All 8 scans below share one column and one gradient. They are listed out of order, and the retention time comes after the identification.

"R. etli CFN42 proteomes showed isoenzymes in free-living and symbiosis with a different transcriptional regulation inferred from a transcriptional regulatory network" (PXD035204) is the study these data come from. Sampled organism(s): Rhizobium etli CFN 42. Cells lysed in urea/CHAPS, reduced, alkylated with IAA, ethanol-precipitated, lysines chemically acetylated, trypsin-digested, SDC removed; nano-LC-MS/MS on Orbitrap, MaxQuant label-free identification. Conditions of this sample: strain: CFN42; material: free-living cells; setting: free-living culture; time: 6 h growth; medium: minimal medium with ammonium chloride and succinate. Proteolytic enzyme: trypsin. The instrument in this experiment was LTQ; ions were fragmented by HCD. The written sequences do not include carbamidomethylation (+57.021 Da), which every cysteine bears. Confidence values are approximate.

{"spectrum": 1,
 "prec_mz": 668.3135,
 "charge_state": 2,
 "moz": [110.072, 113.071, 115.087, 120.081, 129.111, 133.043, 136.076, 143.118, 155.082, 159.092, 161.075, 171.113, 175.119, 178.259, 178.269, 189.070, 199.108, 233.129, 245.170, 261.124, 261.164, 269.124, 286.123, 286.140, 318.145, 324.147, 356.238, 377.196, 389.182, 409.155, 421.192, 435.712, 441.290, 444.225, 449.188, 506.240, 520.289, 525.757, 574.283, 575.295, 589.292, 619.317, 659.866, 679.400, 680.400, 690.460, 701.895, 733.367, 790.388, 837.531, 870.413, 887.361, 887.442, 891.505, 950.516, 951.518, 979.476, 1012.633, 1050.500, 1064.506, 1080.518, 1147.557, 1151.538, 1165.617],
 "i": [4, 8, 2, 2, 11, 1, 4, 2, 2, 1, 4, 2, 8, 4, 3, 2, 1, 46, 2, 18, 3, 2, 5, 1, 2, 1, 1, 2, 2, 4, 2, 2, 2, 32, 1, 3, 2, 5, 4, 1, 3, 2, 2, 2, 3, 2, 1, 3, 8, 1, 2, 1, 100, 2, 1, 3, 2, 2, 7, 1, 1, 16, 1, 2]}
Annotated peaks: 175.119 (y(1) +R); 377.196 (y(3) +MA); 506.240 (y(4) +E); 733.367 (y(6) +NI); 790.388 (y(7) +G); 887.442 (y(8) +P); 444.225 (y(8)^2); 1050.500 (y(9) +Y); 525.757 (y(9)^2); 1147.557 (y(10) +P); 574.283 (y(10)^2); 189.070 (b(2) +GM); 286.123 (b(3) +P); 449.188 (b(4) +Y); 870.413 (y(8)-17); 435.712 (y(8)-17^2); 161.075 (a(2)); 421.192 (a(4)); 155.082 (internal PG); 233.129 (internal PY-28); 261.124 (internal PY); 269.124 (internal PGN); 318.145 (internal YPG); 136.076 (Imm-Y)
Best hit: GMPYPGNIEMAR 0.99
RT (min): 103.9

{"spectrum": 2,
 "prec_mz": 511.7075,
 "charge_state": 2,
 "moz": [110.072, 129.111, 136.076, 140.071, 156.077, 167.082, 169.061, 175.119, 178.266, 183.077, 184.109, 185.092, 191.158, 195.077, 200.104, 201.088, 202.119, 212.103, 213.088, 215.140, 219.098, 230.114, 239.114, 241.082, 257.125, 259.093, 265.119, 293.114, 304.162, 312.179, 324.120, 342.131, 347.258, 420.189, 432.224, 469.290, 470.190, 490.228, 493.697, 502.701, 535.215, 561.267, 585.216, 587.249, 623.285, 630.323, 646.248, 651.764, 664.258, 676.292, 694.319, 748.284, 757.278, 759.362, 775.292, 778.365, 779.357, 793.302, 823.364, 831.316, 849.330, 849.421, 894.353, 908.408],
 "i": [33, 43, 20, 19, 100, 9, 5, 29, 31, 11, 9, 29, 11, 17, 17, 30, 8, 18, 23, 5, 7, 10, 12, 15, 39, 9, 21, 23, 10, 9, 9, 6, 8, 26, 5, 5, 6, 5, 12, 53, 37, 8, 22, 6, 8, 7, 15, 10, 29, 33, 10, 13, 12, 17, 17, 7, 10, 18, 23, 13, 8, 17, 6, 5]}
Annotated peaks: 156.077 (y(1) +H); 257.125 (y(2) +T); 420.189 (y(3) +Y); 535.215 (y(4) +D); 664.258 (y(5) +E); 793.302 (y(6) +E); 894.353 (y(7) +T); 230.114 (b(2) +QT); 239.114 (y(2)-18); 646.248 (y(5)-18); 775.292 (y(6)-18); 212.103 (b(2)-18); 213.088 (b(2)-17); 342.131 (b(3)-17); 470.190 (b(4)-18); 585.216 (b(5)-18); 748.284 (b(6)-18); 849.330 (b(7)-18); 202.119 (a(2)); 502.701 (p-18^2); 241.082 (internal EE-18); 259.093 (internal EE); 265.119 (internal YT); 110.072 (Imm-H); 136.076 (Imm-Y)
Best hit: QTEEDYTH 0.99
RT (min): 29.2

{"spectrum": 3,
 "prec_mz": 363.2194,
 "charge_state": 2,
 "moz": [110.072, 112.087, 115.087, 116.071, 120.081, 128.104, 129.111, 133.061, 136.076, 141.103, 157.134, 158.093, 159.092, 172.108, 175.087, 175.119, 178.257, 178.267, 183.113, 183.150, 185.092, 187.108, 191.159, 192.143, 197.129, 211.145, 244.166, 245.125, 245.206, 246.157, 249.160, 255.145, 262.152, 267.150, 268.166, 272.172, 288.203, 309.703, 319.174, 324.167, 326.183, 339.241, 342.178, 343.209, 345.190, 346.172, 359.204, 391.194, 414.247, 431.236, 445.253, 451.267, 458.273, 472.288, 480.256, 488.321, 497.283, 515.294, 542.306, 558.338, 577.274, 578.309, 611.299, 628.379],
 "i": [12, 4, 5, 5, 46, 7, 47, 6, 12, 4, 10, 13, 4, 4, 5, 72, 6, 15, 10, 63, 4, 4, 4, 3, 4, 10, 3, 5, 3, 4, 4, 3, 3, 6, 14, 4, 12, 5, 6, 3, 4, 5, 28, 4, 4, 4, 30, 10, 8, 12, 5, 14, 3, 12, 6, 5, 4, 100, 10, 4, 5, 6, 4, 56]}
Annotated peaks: 175.119 (y(1) +R); 262.152 (y(2) +S); 359.204 (y(3) +P); 458.273 (y(4) +V); 515.294 (y(5) +G); 628.379 (y(6) +L); 211.145 (b(2) +PL); 268.166 (b(3) +G); 158.093 (y(1)-17); 245.125 (y(2)-17); 342.178 (y(3)-17); 497.283 (y(5)-18); 183.150 (a(2)); 185.092 (internal PS); 197.129 (internal VP); 112.087 (Imm-R-17)
Best hit: PLGVPSR 0.99
RT (min): 48.8

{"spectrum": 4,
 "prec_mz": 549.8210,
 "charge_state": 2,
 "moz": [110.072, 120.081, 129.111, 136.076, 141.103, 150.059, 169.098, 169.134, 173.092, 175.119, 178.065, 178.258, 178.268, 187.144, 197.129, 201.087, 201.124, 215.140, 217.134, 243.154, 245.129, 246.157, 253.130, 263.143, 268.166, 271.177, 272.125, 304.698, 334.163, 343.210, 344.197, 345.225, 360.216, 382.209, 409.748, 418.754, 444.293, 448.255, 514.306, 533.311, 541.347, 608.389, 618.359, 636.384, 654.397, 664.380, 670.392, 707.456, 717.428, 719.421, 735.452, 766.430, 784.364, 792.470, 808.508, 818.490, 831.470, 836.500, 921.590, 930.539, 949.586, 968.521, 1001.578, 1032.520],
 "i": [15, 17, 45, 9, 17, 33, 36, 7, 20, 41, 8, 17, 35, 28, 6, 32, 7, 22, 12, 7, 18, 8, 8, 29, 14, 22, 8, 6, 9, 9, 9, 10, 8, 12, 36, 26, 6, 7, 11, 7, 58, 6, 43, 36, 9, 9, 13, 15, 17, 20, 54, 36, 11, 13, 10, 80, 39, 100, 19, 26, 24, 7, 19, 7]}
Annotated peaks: 150.059 (y(1) +M); 263.143 (y(2) +I); 343.210 (b(3) +VSR); 636.384 (b(6) +PPV); 735.452 (b(7) +V); 836.500 (b(8) +T); 418.754 (b(8)^2); 949.586 (b(9) +I); 448.255 (y(8)-17^2); 169.098 (b(2)-18); 818.490 (b(8)-18); 409.748 (b(8)-18^2); 608.389 (a(6)); 707.456 (a(7)); 808.508 (a(8)); 921.590 (a(9))
Best hit: VSRPPVVTIM 0.99
RT (min): 104.9

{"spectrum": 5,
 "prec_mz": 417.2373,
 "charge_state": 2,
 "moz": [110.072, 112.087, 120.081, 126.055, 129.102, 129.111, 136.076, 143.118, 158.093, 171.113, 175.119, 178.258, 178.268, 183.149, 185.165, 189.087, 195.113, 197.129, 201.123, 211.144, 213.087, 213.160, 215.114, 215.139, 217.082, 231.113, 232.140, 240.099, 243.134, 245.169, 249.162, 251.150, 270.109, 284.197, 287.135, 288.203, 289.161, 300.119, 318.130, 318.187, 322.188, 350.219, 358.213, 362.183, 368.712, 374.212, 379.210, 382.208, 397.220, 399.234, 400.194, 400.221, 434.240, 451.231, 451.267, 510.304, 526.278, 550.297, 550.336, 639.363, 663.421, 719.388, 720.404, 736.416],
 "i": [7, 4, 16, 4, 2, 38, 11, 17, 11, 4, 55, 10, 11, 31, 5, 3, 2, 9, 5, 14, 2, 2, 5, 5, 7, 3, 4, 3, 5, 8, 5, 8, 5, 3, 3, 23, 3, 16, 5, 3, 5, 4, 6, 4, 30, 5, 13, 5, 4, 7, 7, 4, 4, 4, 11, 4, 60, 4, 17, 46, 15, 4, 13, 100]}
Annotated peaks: 175.119 (y(1) +R); 232.140 (y(2) +G); 379.210 (y(3) +F); 526.278 (y(4) +F); 639.363 (y(5) +L); 736.416 (y(6) +P); 368.712 (y(6)^2); 195.113 (b(2) +PP); 158.093 (y(1)-17); 215.114 (y(2)-17); 362.183 (y(3)-17); 719.388 (y(6)-17); 183.149 (internal PL-28); 211.144 (internal PL); 358.213 (internal PLF); 112.087 (Imm-R-17); 120.081 (Imm-F)
Best hit: PPLFFGR 0.99
RT (min): 107.0

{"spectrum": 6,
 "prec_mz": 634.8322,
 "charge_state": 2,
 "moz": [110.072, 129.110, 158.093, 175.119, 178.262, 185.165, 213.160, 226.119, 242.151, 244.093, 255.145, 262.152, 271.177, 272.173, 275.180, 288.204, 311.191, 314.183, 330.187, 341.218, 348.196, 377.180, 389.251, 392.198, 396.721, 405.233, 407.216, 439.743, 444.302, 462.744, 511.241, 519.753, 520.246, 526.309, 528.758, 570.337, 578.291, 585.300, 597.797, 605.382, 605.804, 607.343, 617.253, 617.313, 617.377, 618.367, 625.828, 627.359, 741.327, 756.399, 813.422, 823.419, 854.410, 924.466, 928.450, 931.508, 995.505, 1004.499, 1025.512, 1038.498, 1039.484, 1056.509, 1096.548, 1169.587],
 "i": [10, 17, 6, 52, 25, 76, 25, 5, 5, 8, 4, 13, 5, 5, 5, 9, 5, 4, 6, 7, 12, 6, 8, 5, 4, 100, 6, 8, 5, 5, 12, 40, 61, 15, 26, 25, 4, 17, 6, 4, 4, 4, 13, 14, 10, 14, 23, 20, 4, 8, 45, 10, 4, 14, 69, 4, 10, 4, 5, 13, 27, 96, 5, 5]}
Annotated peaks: 175.119 (y(1) +R); 288.204 (y(2) +I); 389.251 (y(3) +T); 526.309 (y(4) +H); 627.359 (y(5) +T); 314.183 (y(5)^2); 756.399 (y(6) +E); 813.422 (y(7) +G); 407.216 (y(7)^2); 928.450 (y(8) +N[Deamidated]); 1056.509 (y(9) +Q); 528.758 (y(9)^2); 1169.587 (y(10) +I); 585.300 (y(10)^2); 213.160 (b(2) +VI); 341.218 (b(3) +Q); 158.093 (y(1)-17); 271.177 (y(2)-17); 1038.498 (y(9)-18); 1039.484 (y(9)-17); 519.753 (y(9)-18^2); 520.246 (y(9)-17^2); 185.165 (a(2)); 625.828 (p-18^2); 242.151 (internal IQ); 244.093 (internal QN[Deamidated]); 110.072 (Imm-H)
Best hit: VIQN[Deamidated]GETHTIR 0.99
RT (min): 35.9

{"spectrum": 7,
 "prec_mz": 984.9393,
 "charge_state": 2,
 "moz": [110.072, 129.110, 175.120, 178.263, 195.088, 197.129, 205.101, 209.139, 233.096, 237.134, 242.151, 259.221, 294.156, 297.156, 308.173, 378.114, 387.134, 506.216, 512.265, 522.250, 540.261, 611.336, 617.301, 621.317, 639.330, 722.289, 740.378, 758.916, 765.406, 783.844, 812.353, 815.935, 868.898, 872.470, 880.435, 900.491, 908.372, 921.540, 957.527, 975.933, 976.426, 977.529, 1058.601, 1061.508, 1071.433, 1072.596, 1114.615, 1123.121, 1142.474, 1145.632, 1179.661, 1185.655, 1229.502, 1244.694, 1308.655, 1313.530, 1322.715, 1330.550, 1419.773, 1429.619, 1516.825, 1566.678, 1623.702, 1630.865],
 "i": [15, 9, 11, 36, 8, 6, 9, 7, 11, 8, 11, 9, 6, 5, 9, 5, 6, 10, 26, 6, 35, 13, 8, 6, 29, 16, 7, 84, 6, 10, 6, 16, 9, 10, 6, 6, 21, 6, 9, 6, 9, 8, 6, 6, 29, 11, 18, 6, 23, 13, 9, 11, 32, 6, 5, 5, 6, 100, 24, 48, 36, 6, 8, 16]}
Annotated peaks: 175.120 (y(1) +R); 506.216 (y(4) +NCG); 722.289 (y(6) +SE); 908.372 (y(7) +W); 1071.433 (y(8) +Y); 1142.474 (y(9) +A); 1229.502 (y(10) +S); 1330.550 (y(11) +T); 1429.619 (y(12) +V); 1566.678 (y(13) +H); 783.844 (y(13)^2); 1623.702 (y(14) +G); 812.353 (y(14)^2); 868.898 (y(15)^2 +L); 233.096 (b(2) +TM); 540.261 (b(5) +LGH); 639.330 (b(6) +V); 740.378 (b(7) +T); 1061.508 (b(10) +SAY); 1313.530 (y(11)-17); 522.250 (b(5)-18); 621.317 (b(6)-18); 880.435 (b(9)-18); 205.101 (a(2)); 512.265 (a(5)); 611.336 (a(6)); 975.933 (p-18^2); 976.426 (p-17^2); 195.088 (internal GH); 209.139 (internal HV-28); 237.134 (internal HV); 294.156 (internal GHV); 308.173 (internal LGH); 110.072 (Imm-H)
Best hit: TMLGHVTSAYWSENCGR 0.99
RT (min): 99.7

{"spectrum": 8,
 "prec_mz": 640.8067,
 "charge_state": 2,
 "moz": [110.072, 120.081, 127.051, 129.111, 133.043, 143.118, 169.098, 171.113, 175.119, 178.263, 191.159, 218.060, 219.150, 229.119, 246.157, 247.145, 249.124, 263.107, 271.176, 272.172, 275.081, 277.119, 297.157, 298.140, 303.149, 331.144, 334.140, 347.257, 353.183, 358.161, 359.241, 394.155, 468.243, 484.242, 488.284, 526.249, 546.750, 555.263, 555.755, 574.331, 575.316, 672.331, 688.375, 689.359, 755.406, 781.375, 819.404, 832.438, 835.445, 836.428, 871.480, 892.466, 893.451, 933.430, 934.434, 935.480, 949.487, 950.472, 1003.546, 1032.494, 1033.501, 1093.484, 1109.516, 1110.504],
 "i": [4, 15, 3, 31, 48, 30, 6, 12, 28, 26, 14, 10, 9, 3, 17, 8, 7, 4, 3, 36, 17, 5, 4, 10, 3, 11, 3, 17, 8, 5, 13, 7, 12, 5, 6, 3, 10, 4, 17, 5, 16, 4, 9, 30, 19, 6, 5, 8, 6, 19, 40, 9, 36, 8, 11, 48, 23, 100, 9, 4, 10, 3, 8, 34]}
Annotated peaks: 175.119 (y(1) +R); 246.157 (y(2) +A); 359.241 (y(3) +I); 488.284 (y(4) +Q[Deamidated]); 575.316 (y(5) +S); 689.359 (y(6) +N); 836.428 (y(7) +F); 893.451 (y(8) +G); 950.472 (y(9) +G); 1110.504 (y(10) +C); 555.755 (y(10)^2); 171.113 (b(2) +GL); 331.144 (b(3) +C); 672.331 (y(6)-17); 819.404 (y(7)-17); 1093.484 (y(10)-17); 546.750 (y(10)-18^2); 143.118 (a(2)); 303.149 (a(3)); 218.060 (internal CG); 275.081 (internal CGG); 120.081 (Imm-F); 133.043 (Imm-C(cam))
Best hit: GLCGGFNSQ[Deamidated]IAR 0.98
RT (min): 85.2